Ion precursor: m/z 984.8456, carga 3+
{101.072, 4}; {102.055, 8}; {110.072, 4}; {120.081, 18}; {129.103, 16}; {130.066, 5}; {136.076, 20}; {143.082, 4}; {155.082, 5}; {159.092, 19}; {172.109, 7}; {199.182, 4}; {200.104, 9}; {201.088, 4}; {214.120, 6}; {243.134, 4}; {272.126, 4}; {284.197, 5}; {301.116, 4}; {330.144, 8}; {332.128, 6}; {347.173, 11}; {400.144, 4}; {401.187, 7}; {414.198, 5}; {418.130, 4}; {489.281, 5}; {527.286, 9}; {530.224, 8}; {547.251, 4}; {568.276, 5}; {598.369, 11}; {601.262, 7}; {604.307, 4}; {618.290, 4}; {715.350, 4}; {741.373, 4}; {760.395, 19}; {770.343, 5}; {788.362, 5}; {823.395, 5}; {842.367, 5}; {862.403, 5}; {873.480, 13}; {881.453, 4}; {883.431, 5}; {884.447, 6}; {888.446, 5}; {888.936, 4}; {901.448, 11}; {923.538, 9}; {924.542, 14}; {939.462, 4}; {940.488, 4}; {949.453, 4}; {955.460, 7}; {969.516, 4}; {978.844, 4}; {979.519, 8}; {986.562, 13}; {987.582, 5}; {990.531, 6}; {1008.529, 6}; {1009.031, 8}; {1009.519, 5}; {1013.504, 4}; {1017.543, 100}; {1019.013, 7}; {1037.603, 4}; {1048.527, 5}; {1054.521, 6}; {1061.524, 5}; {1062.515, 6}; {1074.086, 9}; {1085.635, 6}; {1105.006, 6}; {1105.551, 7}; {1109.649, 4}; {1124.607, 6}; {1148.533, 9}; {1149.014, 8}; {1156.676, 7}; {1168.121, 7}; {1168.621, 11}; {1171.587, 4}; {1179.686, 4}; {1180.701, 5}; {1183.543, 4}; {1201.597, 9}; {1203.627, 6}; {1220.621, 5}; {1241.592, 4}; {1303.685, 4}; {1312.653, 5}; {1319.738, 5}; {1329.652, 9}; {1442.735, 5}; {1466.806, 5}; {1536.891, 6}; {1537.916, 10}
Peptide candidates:
- QAFAEASTIPGLGNEFYAVLLGVDREGK - high
Mods: none
Chemical formula: C133H206N34O42
Intensity explained: 55%
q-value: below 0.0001
Fragment ions: 101.072 is a1, 102.055 is immonium E, 120.081 is immonium F, 129.103 is y1-18, 136.076 is immonium Y, 155.082 is int(PG), 172.109 is a2, 200.104 is b2, 201.088 is int(AE), 272.126 is int(AEA), 284.197 is int(AVL), 301.116 is int(GNE), 330.144 is b3-17, 347.173 is b3, 401.187 is b4-17, 414.198 is int(LGNE), 489.281 is y4, 530.224 is b5-17, 547.251 is b5, 568.276 is int(PGLGNE), 601.262 is b6-17, 604.307 is y5, 618.290 is b6, 760.395 is y7, 788.362 is b8-18, 873.480 is y8, 901.448 is b9-18, 978.844 is precursor-18^3, 986.562 is y9, 1008.529 is y19-18^2, 1009.031 is y19-17^2, 1017.543 is y19^2, 1074.086 is y20^2, 1085.635 is y10, 1124.607 is y21^2, 1156.676 is y11, 1168.121 is y22^2, 1168.621 is y22^2 isotope, 1203.627 is y23^2, 1303.685 is y25^2, 1319.738 is y12, 1466.806 is y13
Likely also present: IIDNAIQFVIDMNAYTK/2 at m/z 985.01, with 527.286 is b5, 955.460 is y8, 1054.521 is y9, 1201.597 is y10, 1329.652 is y11, 1442.735 is y12

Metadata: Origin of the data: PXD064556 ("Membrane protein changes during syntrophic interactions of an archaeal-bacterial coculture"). Organisms in this study: Nitratidesulfovibrio vulgaris str. Hildenborough and Methanococcus maripaludis S2. The sample: material: whole cells; medium: CCMA medium, anaerobic, 37 °C; time: stationary phase. Enzyme: trypsin. Spectra were recorded on Orbitrap Exploris 480 using HCD fragmentation.